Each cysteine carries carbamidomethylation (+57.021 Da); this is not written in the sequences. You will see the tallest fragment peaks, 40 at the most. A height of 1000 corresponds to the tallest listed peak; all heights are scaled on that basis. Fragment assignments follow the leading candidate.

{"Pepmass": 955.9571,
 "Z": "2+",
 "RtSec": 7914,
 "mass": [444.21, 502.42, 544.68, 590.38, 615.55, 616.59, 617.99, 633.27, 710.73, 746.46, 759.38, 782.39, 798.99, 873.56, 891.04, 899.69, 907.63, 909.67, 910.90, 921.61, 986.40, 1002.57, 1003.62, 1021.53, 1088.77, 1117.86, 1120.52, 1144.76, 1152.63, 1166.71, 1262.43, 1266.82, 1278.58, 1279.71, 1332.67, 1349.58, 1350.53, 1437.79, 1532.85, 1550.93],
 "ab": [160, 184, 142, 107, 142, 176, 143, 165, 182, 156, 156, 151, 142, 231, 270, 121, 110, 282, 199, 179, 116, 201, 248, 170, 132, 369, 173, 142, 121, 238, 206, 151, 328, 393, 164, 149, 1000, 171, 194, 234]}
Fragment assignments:
633.27: y6+
746.46: y7+
909.67: y8+
873.56: b7+
1002.57: b8+
1278.58: b10+
1349.58: b11+
1332.67: b11-NH3+
1532.85: b13-NH3+
Rank 1: DCIEQNLEYLASIETL (90%)
Modified residues: only the fixed ones
Formula: C82H131N19O31S
Monoisotopic mass: 1909.8979 Da
Precursor mass error: +0.9 ppm
Bonds covered: 5 of 15
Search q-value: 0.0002
Organism: Schizosaccharomyces pombe
Residues whose order the peaks leave open: D1-L7, S12-L16

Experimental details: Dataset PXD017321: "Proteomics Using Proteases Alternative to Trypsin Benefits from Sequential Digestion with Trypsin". Material from Schizosaccharomyces pombe OY26 was analysed. Recorded for this sample: strain: oy26; material: whole cell lysate; extract: in-gel digest with AspN. Proteins were subjected to digestion with Asp-N. Mass spectrometer: LTQ Orbitrap Elite. Fragmentation method: CID. MS2 resolution: low (0.5 m/z tolerance).